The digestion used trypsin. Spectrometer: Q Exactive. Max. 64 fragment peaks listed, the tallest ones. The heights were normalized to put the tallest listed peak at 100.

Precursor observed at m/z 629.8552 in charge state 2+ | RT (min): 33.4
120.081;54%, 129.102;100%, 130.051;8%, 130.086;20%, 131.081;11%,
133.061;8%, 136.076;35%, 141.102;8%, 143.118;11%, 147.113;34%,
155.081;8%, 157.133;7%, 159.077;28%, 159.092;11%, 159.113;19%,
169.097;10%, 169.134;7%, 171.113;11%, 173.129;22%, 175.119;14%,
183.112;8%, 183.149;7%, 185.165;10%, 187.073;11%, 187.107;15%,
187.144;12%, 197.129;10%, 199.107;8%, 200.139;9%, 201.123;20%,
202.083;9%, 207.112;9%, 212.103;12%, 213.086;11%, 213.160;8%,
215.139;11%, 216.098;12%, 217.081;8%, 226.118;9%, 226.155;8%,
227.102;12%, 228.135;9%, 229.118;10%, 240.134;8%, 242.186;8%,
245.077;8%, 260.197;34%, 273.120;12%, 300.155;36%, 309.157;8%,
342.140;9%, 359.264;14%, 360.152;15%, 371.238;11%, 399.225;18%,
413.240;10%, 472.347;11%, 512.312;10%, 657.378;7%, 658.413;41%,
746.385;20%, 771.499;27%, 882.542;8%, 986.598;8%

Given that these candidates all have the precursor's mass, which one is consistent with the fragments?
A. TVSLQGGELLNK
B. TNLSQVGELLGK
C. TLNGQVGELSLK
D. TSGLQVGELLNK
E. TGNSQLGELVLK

E, that is, TGNSQLGELVLK. Matching b and y ions: 2 for A, 2 for B, 3 for C, 1 for D and 10 for E.

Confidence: confident
Fragment matches: 129.102 -> y1-H2O, 658.413 -> y6, 300.155 -> internal-LGE, 260.197 -> y2, 147.113 -> y1, 159.077 -> b2, 771.499 -> y7, 130.086 -> y1-NH3, 399.225 -> internal-GELV, 360.152 -> b4, 359.264 -> y3, 273.120 -> b3, 131.081 -> a2, 472.347 -> y4, 413.240 -> internal-LGEL, 342.140 -> b4-H2O, 242.186 -> y2-H2O, 986.598 -> y9